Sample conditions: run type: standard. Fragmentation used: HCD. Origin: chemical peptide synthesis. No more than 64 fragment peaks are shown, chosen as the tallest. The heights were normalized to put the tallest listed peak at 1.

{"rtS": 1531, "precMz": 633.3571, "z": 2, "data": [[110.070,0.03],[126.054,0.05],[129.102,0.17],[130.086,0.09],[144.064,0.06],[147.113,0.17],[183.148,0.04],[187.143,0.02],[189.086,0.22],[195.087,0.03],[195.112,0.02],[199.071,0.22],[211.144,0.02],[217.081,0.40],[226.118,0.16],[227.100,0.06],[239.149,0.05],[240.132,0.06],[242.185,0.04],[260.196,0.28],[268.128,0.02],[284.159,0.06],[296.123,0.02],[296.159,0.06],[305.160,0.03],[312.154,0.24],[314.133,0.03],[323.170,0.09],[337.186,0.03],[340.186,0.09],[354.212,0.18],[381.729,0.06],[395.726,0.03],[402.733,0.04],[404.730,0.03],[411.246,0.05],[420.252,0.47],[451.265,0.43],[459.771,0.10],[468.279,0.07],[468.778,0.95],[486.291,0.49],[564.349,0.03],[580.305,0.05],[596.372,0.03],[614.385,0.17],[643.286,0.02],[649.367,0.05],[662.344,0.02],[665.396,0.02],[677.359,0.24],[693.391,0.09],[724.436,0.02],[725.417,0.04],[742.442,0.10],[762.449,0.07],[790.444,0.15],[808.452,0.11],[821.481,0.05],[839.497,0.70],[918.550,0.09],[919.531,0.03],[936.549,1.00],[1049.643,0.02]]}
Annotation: y8 at 936.549, y8^2 at 468.778, y7 at 839.497, y4 at 486.291, y7^2 at 420.252, internal PPQK at 451.265, b2 at 217.081, y2 at 260.196, b3-18 at 312.154, internal PPQKPE at 677.359, a2 at 189.086, b2-18 at 199.071, internal PQK at 354.212, y1 at 147.113, y1-18 at 129.102, y5 at 614.385, internal PQ at 226.118, y8-18^2 at 459.771, y6 at 742.442, internal PQKPEL at 693.391, internal PPQ at 323.170, internal PEL at 340.186, y1-17 at 130.086, y4-18 at 468.279, internal PE at 227.100, internal PQKPE at 580.305, y7-18 at 821.481, y7-18^2 at 411.246, internal LP-28 at 183.148, y6-17 at 725.417, y2-18 at 242.185, y8-17 at 919.531, y5-18 at 596.372, internal PP at 195.112, internal LP at 211.144, y6-18 at 724.436
What it could be:
* DTLPPQKPELK (confidence 99%)
PTMs: none | Calculated monoisotopic mass: 1264.7027 Da | Explained intensity: 86% | Measured neutral mass: 1264.700 Da | Stretches of unproven order: D1-T2, P8-E9